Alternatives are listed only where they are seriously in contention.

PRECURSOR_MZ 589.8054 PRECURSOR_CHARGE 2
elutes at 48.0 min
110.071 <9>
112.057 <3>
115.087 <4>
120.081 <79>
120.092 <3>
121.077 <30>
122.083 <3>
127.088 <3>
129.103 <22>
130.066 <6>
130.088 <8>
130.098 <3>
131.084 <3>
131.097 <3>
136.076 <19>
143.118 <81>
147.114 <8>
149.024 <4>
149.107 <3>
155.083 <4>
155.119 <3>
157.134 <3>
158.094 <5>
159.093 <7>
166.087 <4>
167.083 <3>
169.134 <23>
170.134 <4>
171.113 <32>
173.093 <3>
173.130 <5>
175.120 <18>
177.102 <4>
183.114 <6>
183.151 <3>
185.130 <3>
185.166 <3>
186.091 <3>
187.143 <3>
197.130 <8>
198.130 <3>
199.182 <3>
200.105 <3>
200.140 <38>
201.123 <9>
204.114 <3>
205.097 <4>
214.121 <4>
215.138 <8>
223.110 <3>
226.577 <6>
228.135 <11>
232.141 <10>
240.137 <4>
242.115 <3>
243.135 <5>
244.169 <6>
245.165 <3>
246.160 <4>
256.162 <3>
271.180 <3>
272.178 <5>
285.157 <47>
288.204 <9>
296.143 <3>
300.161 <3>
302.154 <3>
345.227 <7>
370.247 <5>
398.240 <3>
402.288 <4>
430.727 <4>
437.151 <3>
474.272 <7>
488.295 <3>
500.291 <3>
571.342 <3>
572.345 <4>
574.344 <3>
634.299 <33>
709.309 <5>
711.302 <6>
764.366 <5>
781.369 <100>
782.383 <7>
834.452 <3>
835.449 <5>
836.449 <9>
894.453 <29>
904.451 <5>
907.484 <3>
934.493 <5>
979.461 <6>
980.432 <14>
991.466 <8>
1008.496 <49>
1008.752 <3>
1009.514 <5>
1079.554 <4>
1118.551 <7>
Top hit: AVNIFC(cam)EIGR
Posterior probability: 0.99
Elemental formula: C51H83N15O15S | Theoretical neutral mass: 1177.5914 Da | Explained intensity: 58% | Precursor neutral mass: 1177.596 Da
Fragment matches: 781.37: y6, 143.12: a2, 120.08: immonium F, 1008.50: y8, 285.16: b3, 200.14: internal-NI-CO, 634.30: y5, 171.11: b2, 894.45: y7, 175.12: y1, 228.14: internal-NI, 232.14: y2, 215.14: internal-EI-CO, 991.47: y8-NH3, 345.23: y3, 474.27: y4, 370.25: a4, 158.09: y1-NH3, 243.14: internal-EI, 214.12: internal-VN, 437.15: internal-FC(cam)E, 398.24: b4

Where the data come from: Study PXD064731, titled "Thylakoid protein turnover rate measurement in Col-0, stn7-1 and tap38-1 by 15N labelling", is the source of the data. Origin (species): Arabidopsis thaliana. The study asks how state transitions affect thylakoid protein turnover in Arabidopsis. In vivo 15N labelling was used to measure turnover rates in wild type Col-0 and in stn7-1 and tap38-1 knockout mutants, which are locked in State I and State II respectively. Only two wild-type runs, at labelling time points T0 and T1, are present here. Sample conditions: strain: Col-0; genotype: wild type; treatment: 15N metabolic labelling. Digestion was done with trypsin. The measurements used Orbitrap Exploris 240 as the mass spectrometer and HCD for fragmentation.